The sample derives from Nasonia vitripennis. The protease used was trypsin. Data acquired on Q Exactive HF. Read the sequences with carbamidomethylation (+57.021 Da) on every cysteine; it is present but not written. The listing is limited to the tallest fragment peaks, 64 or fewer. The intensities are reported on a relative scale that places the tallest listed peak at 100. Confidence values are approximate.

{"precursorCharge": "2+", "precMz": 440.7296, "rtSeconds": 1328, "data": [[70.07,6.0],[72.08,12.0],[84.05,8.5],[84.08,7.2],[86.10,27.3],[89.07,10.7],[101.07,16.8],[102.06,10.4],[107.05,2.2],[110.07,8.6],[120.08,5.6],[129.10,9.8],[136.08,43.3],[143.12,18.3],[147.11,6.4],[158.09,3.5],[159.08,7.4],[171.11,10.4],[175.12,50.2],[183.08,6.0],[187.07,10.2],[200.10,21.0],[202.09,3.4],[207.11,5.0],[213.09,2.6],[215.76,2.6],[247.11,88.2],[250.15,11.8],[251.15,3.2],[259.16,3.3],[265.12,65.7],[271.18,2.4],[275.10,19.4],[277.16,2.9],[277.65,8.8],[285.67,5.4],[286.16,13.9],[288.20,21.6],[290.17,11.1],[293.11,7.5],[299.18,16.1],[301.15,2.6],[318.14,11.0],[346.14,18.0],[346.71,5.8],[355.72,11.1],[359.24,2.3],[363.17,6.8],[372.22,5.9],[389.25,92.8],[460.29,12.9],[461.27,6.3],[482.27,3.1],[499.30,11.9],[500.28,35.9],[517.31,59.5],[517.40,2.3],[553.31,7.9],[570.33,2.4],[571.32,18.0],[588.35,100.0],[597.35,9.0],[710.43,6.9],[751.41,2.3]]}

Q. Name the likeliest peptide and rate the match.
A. EYAQTLR (99%)

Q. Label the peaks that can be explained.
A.
- 84.05: immonium E-H2O
- 86.10: immonium L/I
- 101.07: immonium Q
- 102.06: a1
- 136.08: immonium Y
- 158.09: y1-NH3
- 175.12: y1
- 200.10: AQ internal
- 250.15: y4-H2O 2+
- 259.16: y4 2+
- 265.12: a2
- 271.18: y2-NH3
- 275.10: b2-H2O
- 285.67: y5-H2O 2+
- 286.16: y5-NH3 2+
- 288.20: y2
- 293.11: b2
- 301.15: AQT internal
- 346.14: b3-H2O
- 363.17: YAQ internal
- 372.22: y3-NH3
- 389.25: y3
- 499.30: y4-H2O
- 500.28: y4-NH3
- 517.31: y4
- 570.33: y5-H2O
- 571.32: y5-NH3
- 588.35: y5
- 751.41: y6

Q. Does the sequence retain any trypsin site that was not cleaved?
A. No.